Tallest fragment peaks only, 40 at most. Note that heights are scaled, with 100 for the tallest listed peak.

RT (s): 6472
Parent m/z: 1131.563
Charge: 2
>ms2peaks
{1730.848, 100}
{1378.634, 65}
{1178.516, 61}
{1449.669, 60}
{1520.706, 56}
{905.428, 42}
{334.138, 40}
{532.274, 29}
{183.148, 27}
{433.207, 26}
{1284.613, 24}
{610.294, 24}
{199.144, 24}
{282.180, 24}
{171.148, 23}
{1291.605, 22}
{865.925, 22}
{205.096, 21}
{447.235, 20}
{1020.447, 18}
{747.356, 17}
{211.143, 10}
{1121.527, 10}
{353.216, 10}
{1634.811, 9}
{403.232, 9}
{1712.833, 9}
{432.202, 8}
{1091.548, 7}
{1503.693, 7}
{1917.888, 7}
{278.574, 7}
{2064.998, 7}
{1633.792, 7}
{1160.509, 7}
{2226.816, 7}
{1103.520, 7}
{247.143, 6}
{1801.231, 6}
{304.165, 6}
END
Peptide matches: {"VVFGEPIAASLGTDGTHYWNK": "99%"}
Modified residues: none
Formula: C104H152N26O31
Theoretical neutral mass: 2261.1117 Da
Intensity explained: 90%
Cleavages seen: 14 of 20
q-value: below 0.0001
Neutral mass: 2261.111 Da
Assignments: y3 +WNK (447.235), y4 +Y (610.294), y5 +H (747.356), y7 +GT (905.428), y8 +D (1020.447), y10 +GT (1178.516), y11 +L (1291.605), y12 +S (1378.634), y13 +A (1449.669), y14 +A (1520.706), y15 +I (1633.792), y16 +P (1730.848), y16^2+ (865.925), b2 +VV (199.144), b4 +FG (403.232), b5 +E (532.274), y10-H2O (1160.509), y14-NH3 (1503.693), y16-H2O (1712.833), b17-H2O (1634.811), a2 (171.148), internal PI-CO (183.148), internal FG (205.096), internal PI (211.143), internal VF (247.143), internal PIA (282.180), internal VFG (304.165), internal FGE (334.138), internal PIAA (353.216), internal VFGE (433.207)

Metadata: Sample species: Mytilus edulis. Conditions of this sample: material: digestive gland mitochondria; extract: phosphoprotein enrichment; treatment: hypoxia-reoxygenation (10 min anoxia, 15 min reoxygenation). Peptides were produced with trypsin as the protease. Tandem mass spectra were obtained on Q Exactive.